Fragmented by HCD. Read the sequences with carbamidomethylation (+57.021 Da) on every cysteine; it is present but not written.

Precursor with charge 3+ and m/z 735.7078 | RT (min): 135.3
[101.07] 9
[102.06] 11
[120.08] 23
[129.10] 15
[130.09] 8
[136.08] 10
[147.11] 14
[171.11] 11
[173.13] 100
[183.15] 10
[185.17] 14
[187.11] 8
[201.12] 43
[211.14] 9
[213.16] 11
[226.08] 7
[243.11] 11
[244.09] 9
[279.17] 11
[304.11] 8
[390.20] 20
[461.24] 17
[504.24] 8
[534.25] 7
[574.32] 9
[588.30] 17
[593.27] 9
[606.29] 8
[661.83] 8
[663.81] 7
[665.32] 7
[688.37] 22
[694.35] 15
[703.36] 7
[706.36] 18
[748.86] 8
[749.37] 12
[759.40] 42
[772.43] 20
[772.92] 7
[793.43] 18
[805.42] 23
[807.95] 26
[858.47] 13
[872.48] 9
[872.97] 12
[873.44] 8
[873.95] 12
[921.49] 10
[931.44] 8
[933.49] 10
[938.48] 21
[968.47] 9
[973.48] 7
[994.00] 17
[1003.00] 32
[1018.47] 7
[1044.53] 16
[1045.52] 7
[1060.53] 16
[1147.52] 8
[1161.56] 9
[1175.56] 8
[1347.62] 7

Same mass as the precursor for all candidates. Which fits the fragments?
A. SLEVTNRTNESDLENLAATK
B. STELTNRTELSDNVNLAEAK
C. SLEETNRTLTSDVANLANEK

C.

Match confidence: very strong, 99%
Interpreted peaks: 102.06 is imm(E), 129.10 is y1-H2O, 130.09 is y1-NH3, 147.11 is y1, 171.11 is VA internal, 173.13 is a2, 201.12 is b2, 226.08 is NE-H2O internal, 244.09 is NE internal, 304.11 is TSD internal, 390.20 is y3, 461.24 is y4, 574.32 is y5, 665.32 is b12-H2O²⁺, 688.37 is y6, 759.40 is y7, 858.47 is y8, 873.95 is y16²⁺, 931.44 is b8, 938.48 is y17²⁺, 973.48 is y9, 994.00 is y18-H2O²⁺, 1003.00 is y18²⁺, 1044.53 is b9, 1060.53 is y10, 1161.56 is y11, 1347.62 is b12